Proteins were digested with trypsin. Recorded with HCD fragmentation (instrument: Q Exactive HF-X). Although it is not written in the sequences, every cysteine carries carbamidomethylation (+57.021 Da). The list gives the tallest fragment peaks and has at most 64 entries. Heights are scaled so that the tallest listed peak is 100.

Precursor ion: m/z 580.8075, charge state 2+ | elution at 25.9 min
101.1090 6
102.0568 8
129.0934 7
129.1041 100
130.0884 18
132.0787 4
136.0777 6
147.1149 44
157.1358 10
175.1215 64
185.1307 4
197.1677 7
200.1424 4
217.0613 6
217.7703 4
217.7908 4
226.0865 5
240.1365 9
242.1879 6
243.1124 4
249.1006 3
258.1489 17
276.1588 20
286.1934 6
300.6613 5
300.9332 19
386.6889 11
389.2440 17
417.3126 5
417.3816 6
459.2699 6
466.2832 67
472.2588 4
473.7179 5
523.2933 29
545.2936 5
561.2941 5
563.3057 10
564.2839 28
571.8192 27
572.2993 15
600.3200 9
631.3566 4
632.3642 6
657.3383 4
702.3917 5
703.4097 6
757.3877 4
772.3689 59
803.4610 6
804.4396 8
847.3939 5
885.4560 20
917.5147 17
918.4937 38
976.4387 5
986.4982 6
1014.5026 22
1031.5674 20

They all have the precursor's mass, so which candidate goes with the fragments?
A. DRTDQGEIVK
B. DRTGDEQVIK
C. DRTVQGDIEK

Best fit: C

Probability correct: 0.99
Labelled peaks: imm K = 101.1090; imm E = 102.0568; y1-H2O = 129.1041; y1-NH3 = 130.0884; y1 = 147.1149; y2-H2O = 258.1489; y2 = 276.1588; b5(2+) = 300.6613; b7(2+) = 386.6889; y3 = 389.2440; b4 = 472.2588; y9(2+) = 523.2933; y5 = 561.2941; prec-NH3(2+) = 572.2993; b5 = 600.3200; b6 = 657.3383; b7 = 772.3689; b8 = 885.4560; a9 = 986.4982; b9 = 1014.5026